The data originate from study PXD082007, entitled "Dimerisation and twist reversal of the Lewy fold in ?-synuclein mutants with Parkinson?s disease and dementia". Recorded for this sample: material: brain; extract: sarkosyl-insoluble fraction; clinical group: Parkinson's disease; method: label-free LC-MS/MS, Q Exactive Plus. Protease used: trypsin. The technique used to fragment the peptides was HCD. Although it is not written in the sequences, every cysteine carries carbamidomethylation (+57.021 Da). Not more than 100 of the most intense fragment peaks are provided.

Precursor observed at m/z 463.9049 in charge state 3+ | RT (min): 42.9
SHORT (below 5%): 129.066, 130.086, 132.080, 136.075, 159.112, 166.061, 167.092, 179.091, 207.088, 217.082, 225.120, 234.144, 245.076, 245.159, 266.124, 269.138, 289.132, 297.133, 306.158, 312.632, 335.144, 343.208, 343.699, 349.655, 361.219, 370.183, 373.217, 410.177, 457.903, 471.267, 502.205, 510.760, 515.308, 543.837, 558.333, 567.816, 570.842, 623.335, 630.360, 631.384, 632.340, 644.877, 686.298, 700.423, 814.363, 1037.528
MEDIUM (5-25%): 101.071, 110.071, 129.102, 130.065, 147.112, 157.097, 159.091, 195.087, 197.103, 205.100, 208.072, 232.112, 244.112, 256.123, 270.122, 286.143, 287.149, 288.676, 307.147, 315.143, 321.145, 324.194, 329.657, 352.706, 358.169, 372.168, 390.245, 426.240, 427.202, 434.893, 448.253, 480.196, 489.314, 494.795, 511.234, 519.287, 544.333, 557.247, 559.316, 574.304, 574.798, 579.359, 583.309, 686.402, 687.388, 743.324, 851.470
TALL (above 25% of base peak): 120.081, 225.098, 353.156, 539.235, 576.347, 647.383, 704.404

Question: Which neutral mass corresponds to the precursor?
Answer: First m/z − 1.00728, then × 3: 1388.693 Da.

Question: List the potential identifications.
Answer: {"SHQWFGASVRSK": "99%"}

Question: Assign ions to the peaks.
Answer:
Imm-Q 101.071
Imm-H 110.071
Imm-F 120.081
internal-GA 129.066
y1-H2O 129.102
y1-NH3 130.086
y1 147.112
Imm-W 159.091
a2 197.103
b2-H2O 207.088
b2 225.098
y2 234.144
y4++ 245.159
internal-HQ 266.124
b4++ 270.122
internal-QW-CO 287.149
y5++ 288.676
internal-QW 315.143
y6++ 324.194
b3-H2O 335.144
internal-SVR 343.208
y7-H2O++ 343.699
y7++ 352.706
b3 353.156
b6++ 372.168
y3-NH3 373.217
y3 390.245
y8++ 426.240
y11+++ 434.893
p-H2O+++ 457.903
y4 489.314
b4 539.235
y5-H2O 558.333
y5-NH3 559.316
y10-H2O++ 574.304
y10-NH3++ 574.798
y5 576.347
y10++ 583.309
y6-NH3 630.360
y6 647.383
b5 686.298
y7 704.404
b6 743.324
b7 814.363
y8 851.470